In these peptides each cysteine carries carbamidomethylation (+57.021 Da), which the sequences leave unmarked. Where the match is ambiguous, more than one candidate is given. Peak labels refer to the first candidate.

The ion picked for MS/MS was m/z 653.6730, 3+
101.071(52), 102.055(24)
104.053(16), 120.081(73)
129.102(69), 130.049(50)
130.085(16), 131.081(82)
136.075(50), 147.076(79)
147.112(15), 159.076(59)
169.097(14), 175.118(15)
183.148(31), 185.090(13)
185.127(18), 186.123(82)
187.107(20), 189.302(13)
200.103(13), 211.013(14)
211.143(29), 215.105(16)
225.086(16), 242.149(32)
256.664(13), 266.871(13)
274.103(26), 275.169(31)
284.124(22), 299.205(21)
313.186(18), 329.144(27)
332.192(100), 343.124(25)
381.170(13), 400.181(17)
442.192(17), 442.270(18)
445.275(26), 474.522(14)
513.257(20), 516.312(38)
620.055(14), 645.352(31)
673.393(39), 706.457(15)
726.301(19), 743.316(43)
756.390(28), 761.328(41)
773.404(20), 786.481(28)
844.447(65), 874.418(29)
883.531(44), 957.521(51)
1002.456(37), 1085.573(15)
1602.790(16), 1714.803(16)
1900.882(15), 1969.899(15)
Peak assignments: 147.08 = y1 +Q; 275.17 = y2 +K; 332.19 = y3 +G; 445.28 = y4 +L; 516.31 = y5 +A; 645.35 = y6 +E; 773.40 = y7 +Q; 844.45 = y8 +A; 957.52 = y9 +I; 1085.57 = y10 +Q; 159.08 = b2 +SA; 274.10 = b3 +D; 761.33 = b8; 874.42 = b9 +L; 1002.46 = b10 +Q; 130.05 = y1-NH3; 756.39 = y7-NH3; 343.12 = b4-H2O; 442.19 = b5-H2O; 743.32 = b8-H2O; 131.08 = a2; 169.10 = internal SV-H2O; 185.13 = internal AL; 186.12 = internal GK; 187.11 = internal SV; 200.10 = internal AQ; 242.15 = internal LQ; 299.21 = internal LGK; 313.19 = internal ALQ; 329.14 = internal AQE; 400.18 = internal AQEA; 101.07 = immonium Q; 102.06 = immonium E
Peptide call: SADSVETALQIAQEALGKQ
Reliability: 0.99
Modified residues: none
Chemical formula: C82H139N23O32
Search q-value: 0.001
Precursor neutral mass: 1957.997 Da
Order taken from the database: S1-A2, S4-A8

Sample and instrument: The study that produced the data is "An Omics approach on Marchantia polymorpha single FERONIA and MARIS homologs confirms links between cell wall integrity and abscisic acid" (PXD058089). This sample is of Marchantia polymorpha origin. Protein digestion was performed with trypsin. The peptide ions were fragmented by HCD; the mass spectrometer was Q Exactive Plus.